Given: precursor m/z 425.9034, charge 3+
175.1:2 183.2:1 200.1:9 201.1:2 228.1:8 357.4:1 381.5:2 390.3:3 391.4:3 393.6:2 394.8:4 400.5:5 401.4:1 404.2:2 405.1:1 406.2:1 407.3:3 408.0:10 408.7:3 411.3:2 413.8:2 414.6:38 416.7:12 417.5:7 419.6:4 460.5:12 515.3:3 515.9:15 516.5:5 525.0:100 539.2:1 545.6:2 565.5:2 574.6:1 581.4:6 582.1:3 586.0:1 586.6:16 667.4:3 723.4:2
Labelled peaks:
460.5 y9^2
525.0 y10^2
581.4 y11^2
228.1 b2
515.3 b5
515.9 y10-H2O^2
407.3 b8-H2O^2
200.1 a2
416.7 y8^2 or b8^2
Peptide: NLESAQSTAVKK (0.98)
Mods: none
Mass error: +4.2 ppm
Cleavages seen: 4 of 11
Measured neutral mass: 1274.688 Da

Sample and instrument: Species in the dataset: Bathymodiolus thermophilus and Bathymodiolus azoricus. Sample details: material: gill tissue. Enzymatic digestion was performed using trypsin. MS2 resolution: low (0.5 m/z tolerance).